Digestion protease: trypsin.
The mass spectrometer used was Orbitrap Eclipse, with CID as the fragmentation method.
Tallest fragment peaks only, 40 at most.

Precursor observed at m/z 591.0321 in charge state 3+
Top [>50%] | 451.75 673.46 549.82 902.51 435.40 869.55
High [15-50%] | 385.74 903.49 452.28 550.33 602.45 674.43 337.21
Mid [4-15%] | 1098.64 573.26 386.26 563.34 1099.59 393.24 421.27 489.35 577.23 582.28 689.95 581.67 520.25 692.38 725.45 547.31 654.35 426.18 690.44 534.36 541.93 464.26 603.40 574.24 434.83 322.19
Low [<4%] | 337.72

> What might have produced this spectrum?
(tmtpro)-ALLAPVPLDLAAFR
Estimated probability: 99%
Not ruled out: n/a

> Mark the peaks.
  322.19 y2
  393.24 y3
  464.26 y4
  692.38 y6
  902.51 y8
  451.75 y8(2+)
  1098.64 y10
  549.82 y10(2+)
  489.35 b2
  673.46 b4
  869.55 b6

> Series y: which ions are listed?
y2, y3, y4, y6, y8 and y10.

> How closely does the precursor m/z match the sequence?
Calculated m/z: 591.0316; error: +0.9 ppm.

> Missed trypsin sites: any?
It has none.

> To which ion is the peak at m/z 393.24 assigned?
Ion: y3. m/z: 393.24. Corresponds to the last 3 residues (AFR), charge 1+.